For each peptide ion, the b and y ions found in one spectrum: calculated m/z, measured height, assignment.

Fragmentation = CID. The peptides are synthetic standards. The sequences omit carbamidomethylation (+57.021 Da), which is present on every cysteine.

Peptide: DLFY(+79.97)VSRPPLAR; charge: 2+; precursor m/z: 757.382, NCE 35
246.1561 1 y2
355.2270 1 y6++
376.1867 1 b3
398.7430 8 y7++
448.2773 13 y8++
456.2929 3 y4
553.3456 100 y5
569.7921 9 y9++
619.2164 5 b4
634.8074 1 b10++
643.3263 16 y10++
699.8683 40 y11++
709.4468 7 y6
718.2848 6 b5
796.4788 7 y7
805.3168 2 b6
895.5472 1 y8
961.4179 79 b7
1058.4707 1 b8
1138.5769 6 y9
1268.6075 3 b10
1285.6453 2 y10
1339.6447 6 b11

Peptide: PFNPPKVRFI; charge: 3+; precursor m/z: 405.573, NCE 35
218.1394 3 y3++
245.1284 10 b2
279.1703 1 y2
331.7210 3 y5++
359.1714 11 b3
380.2474 9 y6++
390.7238 6 b7++
428.7738 91 y7++
435.2714 6 y3
456.2242 9 b4
468.7743 3 b8++
485.7953 47 y8++
534.3398 26 y4
542.3085 7 b9++
553.2769 3 b5
559.3295 100 y9++
662.4348 6 y5
759.4875 7 y6
856.5403 6 y7

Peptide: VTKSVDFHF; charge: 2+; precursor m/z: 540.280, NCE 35
166.0863 11 y1
201.1234 7 b2
258.1630 2 b5++
303.1452 16 y2
315.6765 4 b6++
329.2183 11 b3
376.1741 6 y6++
389.2107 1 b7++
416.2504 12 b4
440.2216 100 y7++
450.2136 93 y3
457.7402 77 b8++
490.7455 39 y8++
515.3188 8 b5
565.2405 14 y4
630.3457 81 b6
664.3090 22 y5
751.3409 72 y6
777.4141 12 b7
879.4359 31 y7
914.4730 11 b8
980.4836 3 y8